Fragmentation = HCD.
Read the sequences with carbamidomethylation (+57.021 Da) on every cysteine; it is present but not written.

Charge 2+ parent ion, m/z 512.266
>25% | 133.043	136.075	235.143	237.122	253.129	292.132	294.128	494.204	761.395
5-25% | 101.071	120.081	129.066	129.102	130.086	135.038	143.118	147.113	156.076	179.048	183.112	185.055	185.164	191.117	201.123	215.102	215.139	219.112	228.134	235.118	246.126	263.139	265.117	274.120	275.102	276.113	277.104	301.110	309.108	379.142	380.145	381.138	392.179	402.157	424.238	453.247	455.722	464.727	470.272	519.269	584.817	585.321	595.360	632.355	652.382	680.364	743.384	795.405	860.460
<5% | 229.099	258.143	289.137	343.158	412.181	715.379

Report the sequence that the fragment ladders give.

Since the precursor at m/z 512.266 has charge 2+, its neutral mass is 1022.517 Da.

y series (read from the C-terminus; start 19.018, water plus a proton):
y1 179.048: +160.030 = C(+57.02)
y2 292.132: +113.084 = L/I
y4 519.269: +227.137 = a gap that could be A + R, or L/I + N, or Q + V
y5 632.355: +113.086 = L/I
y6 761.395: +129.040 = E
y7 860.460: +99.065 = V
From the last y ion up to MH+: 163.06 = Y

b ladder, read from the N-terminal end, beginning with a proton (1.007):
b2 263.139: +262.132 = a gap that could be V + Y
b3 392.179: +129.040 = E

Reading, N- to C-terminus: YVEL[227.137]LC (unresolved stretches are given as masses). I and L are not distinguished.

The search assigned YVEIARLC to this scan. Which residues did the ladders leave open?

The gap of 227.137 is AR, calculated 227.138.
The whole peptide comes to 1022.522 Da, against 1022.517 measured.

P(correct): 99%
Identified fragments:
immonium C(cam)	133.043
immonium Y	136.075
y1	179.048
a2	235.143
b2	263.139
y2-H2O	274.120
y2	292.132
b3	392.179
int. EIAR	470.272
y4	519.269
y5	632.355
b6-NH3	715.379
y6-H2O	743.384
y6	761.395
y7	860.460